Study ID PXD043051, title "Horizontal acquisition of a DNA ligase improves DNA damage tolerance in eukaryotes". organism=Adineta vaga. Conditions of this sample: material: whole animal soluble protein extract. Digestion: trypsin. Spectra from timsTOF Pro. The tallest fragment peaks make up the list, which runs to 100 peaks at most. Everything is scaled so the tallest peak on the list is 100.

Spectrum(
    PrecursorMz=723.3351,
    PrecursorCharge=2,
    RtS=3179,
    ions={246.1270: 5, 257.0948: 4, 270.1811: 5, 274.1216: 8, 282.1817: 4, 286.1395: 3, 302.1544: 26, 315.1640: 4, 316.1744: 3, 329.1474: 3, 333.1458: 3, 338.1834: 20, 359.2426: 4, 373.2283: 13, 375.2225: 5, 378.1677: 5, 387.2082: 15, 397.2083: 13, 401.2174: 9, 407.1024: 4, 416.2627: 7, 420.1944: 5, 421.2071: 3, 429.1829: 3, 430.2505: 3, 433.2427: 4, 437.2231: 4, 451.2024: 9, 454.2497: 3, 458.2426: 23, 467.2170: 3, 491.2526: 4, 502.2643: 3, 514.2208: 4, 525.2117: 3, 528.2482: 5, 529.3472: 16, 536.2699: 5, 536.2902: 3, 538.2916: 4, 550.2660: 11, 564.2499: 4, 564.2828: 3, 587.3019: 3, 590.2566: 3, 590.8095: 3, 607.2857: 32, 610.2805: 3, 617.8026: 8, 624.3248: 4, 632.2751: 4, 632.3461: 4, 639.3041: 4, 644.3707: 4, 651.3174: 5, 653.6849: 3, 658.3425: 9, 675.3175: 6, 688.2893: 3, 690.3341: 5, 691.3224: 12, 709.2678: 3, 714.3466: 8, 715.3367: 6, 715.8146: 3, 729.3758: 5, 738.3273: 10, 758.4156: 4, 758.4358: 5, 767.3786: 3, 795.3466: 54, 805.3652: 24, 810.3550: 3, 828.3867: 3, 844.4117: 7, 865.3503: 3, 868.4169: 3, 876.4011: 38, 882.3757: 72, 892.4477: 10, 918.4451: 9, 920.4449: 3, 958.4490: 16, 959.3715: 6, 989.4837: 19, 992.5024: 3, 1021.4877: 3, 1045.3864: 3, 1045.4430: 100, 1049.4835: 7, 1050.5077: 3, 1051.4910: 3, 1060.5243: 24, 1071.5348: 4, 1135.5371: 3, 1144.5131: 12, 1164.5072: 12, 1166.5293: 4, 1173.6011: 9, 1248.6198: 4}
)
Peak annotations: {"338.1834": "y2", "550.2660": "y4", "607.2857": "y5", "738.3273": "y6", "795.3466": "y7", "882.3757": "y8", "1045.4430": "y9", "1144.5131": "y10", "302.1544": "b3", "564.2828": "b5", "651.3174": "b6", "590.2566": "y5-NH3", "865.3503": "y8-NH3", "514.2208": "y9-H2O^2+", "564.2499": "y10-NH3^2+", "690.3341": "b7-H2O", "536.2902": "a5", "270.1811": "internal-GLV", "433.2427": "internal-GLVY"}
Leading candidate: MGLVYSGMGPDYR
Assignment confidence: 0.99
Could also be: none
PTMs: none | Calculated mass: 1444.6479 Da | Mass error: +5.4 ppm | Matched intensity: 41% | Backbone bonds with an ion: 8 of 12 | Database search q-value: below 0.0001 | Neutral mass: 1444.656 Da | Residues the ladder does not order: M1-L3, P10-D11, Y12-R13